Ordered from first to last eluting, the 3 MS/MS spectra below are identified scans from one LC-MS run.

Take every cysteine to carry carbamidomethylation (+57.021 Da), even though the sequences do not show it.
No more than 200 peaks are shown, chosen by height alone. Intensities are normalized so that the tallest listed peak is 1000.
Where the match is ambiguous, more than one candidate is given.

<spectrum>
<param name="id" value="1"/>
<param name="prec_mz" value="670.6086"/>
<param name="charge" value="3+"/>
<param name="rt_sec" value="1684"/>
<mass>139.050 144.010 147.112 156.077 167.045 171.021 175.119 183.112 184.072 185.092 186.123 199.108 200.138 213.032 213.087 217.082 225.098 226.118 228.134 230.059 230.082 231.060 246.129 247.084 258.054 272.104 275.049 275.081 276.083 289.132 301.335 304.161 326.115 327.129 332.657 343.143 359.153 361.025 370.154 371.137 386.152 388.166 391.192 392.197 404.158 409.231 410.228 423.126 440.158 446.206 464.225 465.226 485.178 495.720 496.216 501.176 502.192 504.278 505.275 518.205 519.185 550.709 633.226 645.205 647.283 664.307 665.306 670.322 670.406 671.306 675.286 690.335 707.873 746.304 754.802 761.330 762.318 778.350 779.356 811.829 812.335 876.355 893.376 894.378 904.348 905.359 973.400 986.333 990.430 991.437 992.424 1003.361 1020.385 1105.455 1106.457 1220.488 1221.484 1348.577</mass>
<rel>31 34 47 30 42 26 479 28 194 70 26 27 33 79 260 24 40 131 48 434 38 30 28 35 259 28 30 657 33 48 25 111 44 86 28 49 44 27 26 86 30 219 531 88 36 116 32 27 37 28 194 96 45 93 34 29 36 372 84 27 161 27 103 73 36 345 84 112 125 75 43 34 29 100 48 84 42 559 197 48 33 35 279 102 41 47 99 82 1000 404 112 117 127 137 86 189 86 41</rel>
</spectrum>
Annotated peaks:
y8 990.43
b2 275.08
y6 778.35
y3 391.19
y1 175.12
y8 M+1 991.44
y4 504.28
y5 664.31
y7 893.38
DP internal 213.09
b2-NH3 258.05
b3 388.17
y6 M+1 779.36
y10 1220.49
CKDD internal 519.19
y9 1105.46
b8 1020.39
b8-NH3 1003.36
y2 304.16
y7 M+1 894.38
y8-NH3 973.40
y8²⁺ 495.72
y3 M+1 392.20
y9 M+1 1106.46
y10 M+1 1221.48
b3-NH3 371.14
PDN internal 327.13
y5 M+1 665.31
y6-NH3 761.33
b5-NH3 645.21
DP-CO internal 185.09
y12²⁺ 754.80
NL internal 228.13
y13²⁺ 811.83
CK internal 289.13
b7 905.36
b4-NH3 485.18
KDD internal 359.15
y11 1348.58
CKD internal 404.16
y5-NH3 647.28
y7-NH3 876.36
a2 247.08
NL-CO internal 200.14
b2 M+1 276.08
y13²⁺ M+1 812.34
DD internal 231.06
y5²⁺ 332.66
b9-NH3²⁺ 550.71
NCKD internal 518.21
b3-H2O 370.15
SE internal 217.08
Peptide call: CNLNCKDDPDNCISER
Chance of being right: 0.99
Modifications: only the fixed ones
Chemical formula: C76H124N26O32S3
Error: +0.1 ppm
Bonds covered: 14 of 15

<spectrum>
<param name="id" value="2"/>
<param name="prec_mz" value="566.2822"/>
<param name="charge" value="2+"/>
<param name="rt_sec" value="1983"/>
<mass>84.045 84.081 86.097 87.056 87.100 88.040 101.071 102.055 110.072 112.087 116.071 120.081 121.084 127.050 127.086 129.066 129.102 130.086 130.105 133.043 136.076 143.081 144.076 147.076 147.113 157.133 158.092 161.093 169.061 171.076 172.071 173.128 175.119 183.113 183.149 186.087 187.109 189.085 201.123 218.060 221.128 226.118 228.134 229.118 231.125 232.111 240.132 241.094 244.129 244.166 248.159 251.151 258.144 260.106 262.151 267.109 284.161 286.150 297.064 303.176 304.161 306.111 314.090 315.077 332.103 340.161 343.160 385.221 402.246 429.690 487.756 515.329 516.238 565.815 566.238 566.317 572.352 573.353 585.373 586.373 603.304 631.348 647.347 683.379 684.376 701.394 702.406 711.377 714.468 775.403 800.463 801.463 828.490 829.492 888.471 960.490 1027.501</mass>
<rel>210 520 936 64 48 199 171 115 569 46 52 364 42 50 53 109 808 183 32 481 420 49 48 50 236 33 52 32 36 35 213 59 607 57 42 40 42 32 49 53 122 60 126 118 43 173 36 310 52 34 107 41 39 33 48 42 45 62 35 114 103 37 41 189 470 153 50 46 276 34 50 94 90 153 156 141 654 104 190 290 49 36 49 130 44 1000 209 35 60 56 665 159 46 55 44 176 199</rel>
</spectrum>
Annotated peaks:
y6 701.39
imm(L/I) 86.10
y7 800.46
y5 572.35
y1 175.12
imm(C(cam)) 133.04
b3 332.10
y3 402.25
b2 172.07
imm(E-H2O) 84.05
b3-NH3 315.08
y8 960.49
CV-CO internal 232.11
imm(Q) 101.07
y7 M+1 801.46
y6-H2O 683.38
VQ internal 228.13
VE internal 229.12
imm(E) 102.06
y2 303.18
y5 M+1 573.35
y4 515.33
a1 87.06
y2-NH3 286.15
GC internal 218.06
y1-NH3 158.09
VE-CO internal 201.12
a2 144.08
imm(L/I) M+1 87.10
imm(R-NH3) 112.09
y3-NH3 385.22
b3-H2O 314.09
CV internal 260.11
Peptide call: NGCVEGIVQR
Chance of being right: 0.99
Modifications: only the fixed ones
Chemical formula: C45H78N16O16S
Error: -0.3 ppm
Bonds covered: 8 of 9

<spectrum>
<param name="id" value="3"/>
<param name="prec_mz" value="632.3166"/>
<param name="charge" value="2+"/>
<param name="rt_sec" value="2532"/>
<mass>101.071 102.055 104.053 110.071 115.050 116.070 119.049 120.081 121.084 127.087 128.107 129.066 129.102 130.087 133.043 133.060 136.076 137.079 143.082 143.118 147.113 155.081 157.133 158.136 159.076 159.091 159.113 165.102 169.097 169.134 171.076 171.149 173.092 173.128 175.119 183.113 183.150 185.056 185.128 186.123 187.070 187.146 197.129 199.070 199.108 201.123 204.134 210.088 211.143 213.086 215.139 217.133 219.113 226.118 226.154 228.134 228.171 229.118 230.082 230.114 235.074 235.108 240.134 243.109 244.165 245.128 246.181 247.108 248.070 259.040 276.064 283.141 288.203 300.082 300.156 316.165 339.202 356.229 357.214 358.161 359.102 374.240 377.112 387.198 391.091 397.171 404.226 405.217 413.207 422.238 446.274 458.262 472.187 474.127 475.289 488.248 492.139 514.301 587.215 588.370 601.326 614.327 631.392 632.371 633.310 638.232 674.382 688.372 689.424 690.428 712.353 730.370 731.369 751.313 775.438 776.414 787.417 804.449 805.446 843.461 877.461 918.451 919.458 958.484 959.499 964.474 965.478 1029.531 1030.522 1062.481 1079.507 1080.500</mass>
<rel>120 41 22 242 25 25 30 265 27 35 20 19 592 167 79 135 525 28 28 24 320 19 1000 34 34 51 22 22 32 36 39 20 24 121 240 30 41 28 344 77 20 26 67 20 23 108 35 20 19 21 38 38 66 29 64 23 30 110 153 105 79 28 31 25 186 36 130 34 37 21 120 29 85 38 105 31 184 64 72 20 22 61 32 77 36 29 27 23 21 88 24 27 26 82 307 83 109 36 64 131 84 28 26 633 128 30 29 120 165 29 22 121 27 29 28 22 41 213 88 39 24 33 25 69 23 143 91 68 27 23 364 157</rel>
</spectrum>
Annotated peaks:
a2 157.13
y1-H2O 129.10
y9 1079.51
b2 185.13
y1 147.11
y4 475.29
y7 804.45
y1-NH3 130.09
y6 689.42
y8 964.47
y5 588.37
y2 246.18
imm(Q) 101.07
DCDT internal 492.14
b3 300.16
y8 M+1 965.48
y7 M+1 805.45
imm(C(cam)) 133.04
y3-NH3 357.21
y3-H2O 356.23
y3 374.24
y7-NH3 787.42
DCD internal 391.09
a2 M+1 158.14
CDT internal 377.11
y2-H2O 228.17
y6 M+1 690.43
y4-NH3 458.26
y9-NH3 1062.48
CDT-H2O internal 359.10
Peptide call: ALDCDTITQVK
Chance of being right: 0.99
Modifications: only the fixed ones
Chemical formula: C52H90N14O20S
Error: +0.8 ppm
Bonds covered: 9 of 10

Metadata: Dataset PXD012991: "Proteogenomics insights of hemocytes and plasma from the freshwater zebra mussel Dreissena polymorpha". Material from Dreissena polymorpha was analysed. The enzyme used for digestion was trypsin. Tandem mass spectra were obtained on Q Exactive.